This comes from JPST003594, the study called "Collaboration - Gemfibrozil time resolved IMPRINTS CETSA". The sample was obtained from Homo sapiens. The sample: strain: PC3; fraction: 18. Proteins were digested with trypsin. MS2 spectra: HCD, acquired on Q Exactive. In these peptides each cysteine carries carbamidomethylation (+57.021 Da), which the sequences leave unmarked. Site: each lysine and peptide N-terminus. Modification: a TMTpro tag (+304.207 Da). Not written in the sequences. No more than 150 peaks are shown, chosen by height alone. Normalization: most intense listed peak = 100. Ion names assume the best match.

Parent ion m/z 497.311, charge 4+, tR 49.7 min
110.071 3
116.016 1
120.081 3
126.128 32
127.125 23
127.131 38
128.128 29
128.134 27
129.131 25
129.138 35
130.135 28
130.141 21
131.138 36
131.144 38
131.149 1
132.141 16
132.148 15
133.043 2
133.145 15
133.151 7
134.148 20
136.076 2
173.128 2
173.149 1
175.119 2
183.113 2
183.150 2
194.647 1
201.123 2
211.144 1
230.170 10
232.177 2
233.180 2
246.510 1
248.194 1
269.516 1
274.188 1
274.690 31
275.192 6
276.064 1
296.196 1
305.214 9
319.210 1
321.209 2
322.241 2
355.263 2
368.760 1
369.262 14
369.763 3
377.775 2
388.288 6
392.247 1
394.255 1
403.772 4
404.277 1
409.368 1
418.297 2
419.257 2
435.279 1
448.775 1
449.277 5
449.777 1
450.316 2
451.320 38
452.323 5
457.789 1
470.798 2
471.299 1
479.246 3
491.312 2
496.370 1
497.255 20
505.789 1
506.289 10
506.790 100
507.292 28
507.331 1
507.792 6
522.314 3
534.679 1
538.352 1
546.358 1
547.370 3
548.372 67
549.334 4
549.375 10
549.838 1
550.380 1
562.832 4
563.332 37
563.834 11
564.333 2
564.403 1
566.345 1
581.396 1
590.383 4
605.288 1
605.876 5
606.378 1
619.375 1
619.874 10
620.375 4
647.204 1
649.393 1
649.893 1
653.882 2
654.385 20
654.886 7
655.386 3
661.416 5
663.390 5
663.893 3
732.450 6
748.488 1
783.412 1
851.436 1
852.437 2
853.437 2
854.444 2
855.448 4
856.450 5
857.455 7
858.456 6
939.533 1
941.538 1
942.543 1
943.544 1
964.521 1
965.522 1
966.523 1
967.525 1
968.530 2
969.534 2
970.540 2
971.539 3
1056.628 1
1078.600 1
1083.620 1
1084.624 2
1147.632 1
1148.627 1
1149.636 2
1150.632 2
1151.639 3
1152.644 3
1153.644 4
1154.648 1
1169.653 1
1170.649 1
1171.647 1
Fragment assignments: 451.320 y1, 548.372 y2, 274.690 y2(2+), 748.488 y4, 369.262 b1(2+), 449.277 b2(2+), 506.790 b3(2+), 563.332 b4(2+), 619.874 b5(2+), 663.390 b6(2+), 654.385 b6-18(2+), 173.128 int(IS-28), 183.113 int(IS-18), 183.150 int(IP-28), 201.123 int(IS), 211.144 int(IP), 276.064 int(CD), 133.043 immonium C(cam), 305.214 cleaved tag, 126.128 tag reporter, 127.125 tag reporter, 127.131 tag reporter, 128.128 tag reporter, 128.134 tag reporter, 129.131 tag reporter, 129.138 tag reporter, 130.135 tag reporter, 130.141 tag reporter, 131.138 tag reporter, 131.144 tag reporter, 131.149 tag reporter, 132.141 tag reporter, 132.148 tag reporter, 133.145 tag reporter, 133.151 tag reporter, 134.148 tag reporter, 275.192 y2(2+) isotope, 369.763 b1(2+) isotope, 449.777 b2(2+) isotope, 452.323 y1 isotope, 507.292 b3(2+) isotope, 507.792 b3(2+) 2nd isotope, 549.375 y2 isotope, 550.380 y2 2nd isotope, 563.834 b4(2+) isotope, 564.333 b4(2+) 2nd isotope, 620.375 b5(2+) isotope, 654.886 b6-18(2+) isotope, 655.386 b6-18(2+) 2nd isotope, 663.893 b6(2+) isotope
Suggested sequence: KCDLISIPK [0.99]
Elemental formula: C71[13C]21H159N15[15N]6O23S | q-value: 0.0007 | Protein: Coronin-1C (CORO1C, Q9ULV4) | Position in protein: 419-427 | Stretches of unproven order: none